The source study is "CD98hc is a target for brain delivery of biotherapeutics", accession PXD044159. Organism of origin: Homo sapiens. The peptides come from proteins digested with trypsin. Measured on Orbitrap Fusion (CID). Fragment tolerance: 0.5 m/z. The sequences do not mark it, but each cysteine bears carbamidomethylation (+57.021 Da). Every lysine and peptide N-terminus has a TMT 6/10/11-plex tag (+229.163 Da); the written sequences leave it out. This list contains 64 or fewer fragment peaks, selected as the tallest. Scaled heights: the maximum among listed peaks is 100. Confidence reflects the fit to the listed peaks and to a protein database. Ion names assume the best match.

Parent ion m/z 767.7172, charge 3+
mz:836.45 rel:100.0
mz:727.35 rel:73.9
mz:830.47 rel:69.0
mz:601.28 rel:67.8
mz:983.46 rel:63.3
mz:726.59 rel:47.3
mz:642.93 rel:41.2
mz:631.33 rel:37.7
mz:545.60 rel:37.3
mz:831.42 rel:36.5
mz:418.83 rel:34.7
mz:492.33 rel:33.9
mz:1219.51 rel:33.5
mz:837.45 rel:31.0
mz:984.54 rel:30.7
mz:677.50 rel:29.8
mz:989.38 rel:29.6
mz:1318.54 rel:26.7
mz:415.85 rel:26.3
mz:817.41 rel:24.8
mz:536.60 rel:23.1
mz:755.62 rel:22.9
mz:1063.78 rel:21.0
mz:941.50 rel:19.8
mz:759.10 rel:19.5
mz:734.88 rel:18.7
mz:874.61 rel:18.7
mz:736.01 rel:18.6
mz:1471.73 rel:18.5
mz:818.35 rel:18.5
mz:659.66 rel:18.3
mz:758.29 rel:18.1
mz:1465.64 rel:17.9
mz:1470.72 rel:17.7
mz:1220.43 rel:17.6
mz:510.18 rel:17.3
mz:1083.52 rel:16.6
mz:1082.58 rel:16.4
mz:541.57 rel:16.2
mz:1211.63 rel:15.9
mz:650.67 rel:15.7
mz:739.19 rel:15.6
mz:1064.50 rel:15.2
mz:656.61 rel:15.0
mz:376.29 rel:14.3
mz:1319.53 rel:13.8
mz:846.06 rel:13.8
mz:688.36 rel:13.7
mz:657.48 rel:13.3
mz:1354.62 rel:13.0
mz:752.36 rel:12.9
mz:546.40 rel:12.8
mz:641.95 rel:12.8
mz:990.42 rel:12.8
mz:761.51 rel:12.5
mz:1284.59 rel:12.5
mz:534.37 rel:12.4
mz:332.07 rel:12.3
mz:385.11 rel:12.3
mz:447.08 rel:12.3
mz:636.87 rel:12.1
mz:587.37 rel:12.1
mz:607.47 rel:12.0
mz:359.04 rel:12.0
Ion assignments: 510.18 is y4, 836.45 is y7 +PTQ, 418.83 is y7++, 983.46 is y8 +F, 1082.58 is y9 +V, 1211.63 is y10 +E, 631.33 is b4, 688.36 is b5 +G, 817.41 is b6 +E, 989.38 is b8 +GD, 545.60 is b9++ +T, 1219.51 is b10 +E, 1318.54 is b11 +V, 659.66 is b11++, 1465.64 is b12 +F, 601.28 is b10-H2O++, 492.33 is y8++ or y4-H2O, 837.45 is y7 isotope, 984.54 is y8 isotope, 990.42 is b8 isotope, 1220.43 is b10 isotope, 1319.53 is b11 isotope
Top candidate: ACGLGEGDTEVFPTQHVVR
Certainty: 99%
Mods: only the fixed ones | Calculated monoisotopic mass: 2300.1422 Da | Precursor error: -5.4 ppm | Intensity explained: 44% | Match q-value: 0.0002 | From protein: Non-lysosomal glucosylceramidase (GBA2, Q9HCG7) | Protein's organism: Homo sapiens | Residues the ladder does not order: A1-L4, G7-D8, P13-Q15, H16-R19